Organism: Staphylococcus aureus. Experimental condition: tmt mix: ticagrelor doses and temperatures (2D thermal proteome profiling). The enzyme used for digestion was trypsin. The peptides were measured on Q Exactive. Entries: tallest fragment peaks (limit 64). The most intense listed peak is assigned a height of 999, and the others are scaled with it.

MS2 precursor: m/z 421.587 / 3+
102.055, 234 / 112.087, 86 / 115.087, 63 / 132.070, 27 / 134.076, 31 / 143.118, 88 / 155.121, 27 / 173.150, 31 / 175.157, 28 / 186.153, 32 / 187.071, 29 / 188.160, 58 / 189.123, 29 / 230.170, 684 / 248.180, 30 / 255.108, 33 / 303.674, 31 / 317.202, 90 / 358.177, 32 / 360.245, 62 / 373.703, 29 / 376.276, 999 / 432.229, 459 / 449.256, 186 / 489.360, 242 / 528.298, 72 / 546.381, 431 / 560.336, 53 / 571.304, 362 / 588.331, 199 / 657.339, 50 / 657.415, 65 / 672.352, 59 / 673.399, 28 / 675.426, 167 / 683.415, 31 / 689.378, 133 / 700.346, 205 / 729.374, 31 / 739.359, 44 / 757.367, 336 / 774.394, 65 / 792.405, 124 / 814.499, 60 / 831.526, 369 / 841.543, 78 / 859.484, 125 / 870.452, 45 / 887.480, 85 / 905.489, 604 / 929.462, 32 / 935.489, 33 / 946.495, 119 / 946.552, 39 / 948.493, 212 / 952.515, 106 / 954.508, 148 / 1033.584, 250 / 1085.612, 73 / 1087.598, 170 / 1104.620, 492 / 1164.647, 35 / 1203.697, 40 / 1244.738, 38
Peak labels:
376.276 y1+
489.360 y2+
546.381 y3+
675.426 y4+
831.526 y5+
946.552 y6+
317.202 b1+
432.229 b2+
588.331 b3+
774.394 b5+
887.480 b6+
657.415 y4-H2O+
814.499 y5-NH3+
571.304 b3-NH3+
700.346 b4-NH3+
757.367 b5-NH3+
870.452 b6-NH3+
560.336 a3+
859.484 a6+
187.071 int EG
102.055 imm E
112.087 imm R-NH3
230.170 whole tag
Call: (tmt)-SDREGLK(tmt), probability 0.99
Modified residues: a TMT 6/10/11-plex tag on the N-terminus and a TMT 6/10/11-plex tag on K7 | Monoisotopic mass: 1261.7396 Da | Matched intensity: 59% | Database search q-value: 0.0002